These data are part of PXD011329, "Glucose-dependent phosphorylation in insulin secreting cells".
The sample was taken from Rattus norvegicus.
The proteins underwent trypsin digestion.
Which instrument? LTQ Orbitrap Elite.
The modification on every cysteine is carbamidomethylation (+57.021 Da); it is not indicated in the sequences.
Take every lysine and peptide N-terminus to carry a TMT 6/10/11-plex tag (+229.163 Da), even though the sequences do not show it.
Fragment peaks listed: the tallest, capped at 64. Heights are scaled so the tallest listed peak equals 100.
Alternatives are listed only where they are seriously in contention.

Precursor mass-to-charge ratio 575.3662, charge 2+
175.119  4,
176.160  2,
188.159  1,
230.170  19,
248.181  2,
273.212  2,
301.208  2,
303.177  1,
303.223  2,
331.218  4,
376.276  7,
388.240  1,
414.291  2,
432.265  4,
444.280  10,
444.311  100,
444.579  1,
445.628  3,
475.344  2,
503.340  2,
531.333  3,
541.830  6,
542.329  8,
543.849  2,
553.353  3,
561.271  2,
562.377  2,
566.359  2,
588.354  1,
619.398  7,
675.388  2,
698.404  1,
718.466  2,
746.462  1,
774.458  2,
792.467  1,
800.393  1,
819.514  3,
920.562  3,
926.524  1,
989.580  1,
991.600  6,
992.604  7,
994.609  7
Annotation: y1 at 376.276, y2 at 475.344, y3 at 562.377, y4 at 619.398, y5 at 718.466, y6 at 819.514, b1 at 331.218, b2 at 432.265, b3 at 531.333, b4 at 588.354, b5 at 675.388, b6 at 774.458, a1 at 303.223, a3 at 503.340, a6 at 746.462, parent-H2O++ at 566.359, whole tag at 230.170
Likeliest peptide: TTVGSVK (very high)
Elemental formula: C45[13C]8H94N10[15N]2O15; Monoisotopic mass: 1148.7171 Da; Precursor mass error: +0.7 ppm; Bonds covered: 6 of 6; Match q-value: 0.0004; From protein: AP-1 complex subunit mu-1 (Ap1m1, Q32Q06); Position in protein: 327-333